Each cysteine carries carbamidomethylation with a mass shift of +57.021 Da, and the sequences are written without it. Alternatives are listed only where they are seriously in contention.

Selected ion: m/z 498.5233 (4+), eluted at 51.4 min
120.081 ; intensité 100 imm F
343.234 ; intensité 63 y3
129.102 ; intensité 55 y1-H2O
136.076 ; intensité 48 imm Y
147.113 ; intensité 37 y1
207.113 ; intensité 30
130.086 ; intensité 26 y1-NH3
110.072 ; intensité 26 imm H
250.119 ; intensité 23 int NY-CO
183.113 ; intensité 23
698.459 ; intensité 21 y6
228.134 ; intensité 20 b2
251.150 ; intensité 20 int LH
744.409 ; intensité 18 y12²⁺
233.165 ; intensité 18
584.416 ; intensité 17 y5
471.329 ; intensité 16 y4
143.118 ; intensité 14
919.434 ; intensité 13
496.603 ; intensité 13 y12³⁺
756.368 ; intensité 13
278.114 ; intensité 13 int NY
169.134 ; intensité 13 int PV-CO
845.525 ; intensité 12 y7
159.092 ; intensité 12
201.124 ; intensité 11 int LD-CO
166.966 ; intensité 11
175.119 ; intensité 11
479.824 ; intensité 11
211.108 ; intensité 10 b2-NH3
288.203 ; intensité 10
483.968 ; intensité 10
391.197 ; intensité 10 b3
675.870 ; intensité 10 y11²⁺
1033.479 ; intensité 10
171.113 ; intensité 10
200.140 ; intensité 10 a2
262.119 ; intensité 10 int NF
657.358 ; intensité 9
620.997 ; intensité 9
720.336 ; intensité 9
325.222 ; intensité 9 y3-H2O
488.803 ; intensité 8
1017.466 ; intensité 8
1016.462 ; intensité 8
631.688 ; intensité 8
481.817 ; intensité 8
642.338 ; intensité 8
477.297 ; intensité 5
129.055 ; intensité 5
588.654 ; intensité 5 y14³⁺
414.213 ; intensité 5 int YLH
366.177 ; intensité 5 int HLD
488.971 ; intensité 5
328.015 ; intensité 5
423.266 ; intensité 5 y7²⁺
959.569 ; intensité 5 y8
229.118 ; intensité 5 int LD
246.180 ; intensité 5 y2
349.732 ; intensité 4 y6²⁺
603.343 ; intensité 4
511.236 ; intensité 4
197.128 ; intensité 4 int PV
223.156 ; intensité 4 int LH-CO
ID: LNYLHLDYNFNLKPVK, probability 99%
Calculated mass: 1990.0676 Da
Bond coverage: 12 of 15
Protein: Pre-mRNA-processing-splicing factor 8 (PRPF8, Q6P2Q9)
Taxon: Homo sapiens
Neutral mass: 1990.064 Da

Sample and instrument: The sample analysed here came from Homo sapiens. The peptide ions were fragmented by HCD.